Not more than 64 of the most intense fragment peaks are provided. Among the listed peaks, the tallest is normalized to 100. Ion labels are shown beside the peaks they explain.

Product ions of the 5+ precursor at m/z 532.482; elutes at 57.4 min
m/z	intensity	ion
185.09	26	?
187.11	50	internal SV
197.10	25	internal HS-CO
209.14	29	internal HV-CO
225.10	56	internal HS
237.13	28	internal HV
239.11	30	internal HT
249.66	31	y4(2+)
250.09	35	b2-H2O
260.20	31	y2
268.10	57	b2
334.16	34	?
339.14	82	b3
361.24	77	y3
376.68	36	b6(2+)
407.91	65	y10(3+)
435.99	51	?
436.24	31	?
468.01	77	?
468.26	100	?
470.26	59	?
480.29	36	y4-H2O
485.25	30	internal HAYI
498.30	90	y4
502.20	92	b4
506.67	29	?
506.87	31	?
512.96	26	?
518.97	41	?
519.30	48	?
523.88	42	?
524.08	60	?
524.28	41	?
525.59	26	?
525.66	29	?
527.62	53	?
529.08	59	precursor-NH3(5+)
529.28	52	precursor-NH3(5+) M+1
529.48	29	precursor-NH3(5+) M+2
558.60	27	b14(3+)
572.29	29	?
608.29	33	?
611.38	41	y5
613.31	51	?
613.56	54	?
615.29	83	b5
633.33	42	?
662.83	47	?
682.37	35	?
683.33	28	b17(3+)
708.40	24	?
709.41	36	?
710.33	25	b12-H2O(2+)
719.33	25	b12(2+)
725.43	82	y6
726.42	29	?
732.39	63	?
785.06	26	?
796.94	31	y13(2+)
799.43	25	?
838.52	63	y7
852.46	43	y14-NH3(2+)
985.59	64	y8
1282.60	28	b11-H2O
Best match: [+43.0058]-SHAYIHSVQFSHHVFLNLHTLK 99%
Calculated monoisotopic mass: 2657.3615 Da
Explained intensity: 55%
Bond coverage: 14 of 21
From protein: Ubiquitin carboxyl-terminal hydrolase 39 (USP39, Q53GS9)
Residues: 150-171
Observed mass: 2657.374 Da
Order not fixed by the main ion series: S1-H2, S7-Q9, F10-H12, H13-V14, L21-K22

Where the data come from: Species sampled: Homo sapiens. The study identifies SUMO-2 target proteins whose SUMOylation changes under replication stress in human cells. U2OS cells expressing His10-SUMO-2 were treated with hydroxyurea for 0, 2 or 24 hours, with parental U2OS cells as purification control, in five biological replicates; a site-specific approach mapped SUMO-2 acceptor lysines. Recorded for this sample: strain: U2OS; treatment: hydroxyurea; time: 24 h; extract: His10-SUMO-2 conjugate purification (denaturing). Digestion protease: trypsin. Frag. method: HCD.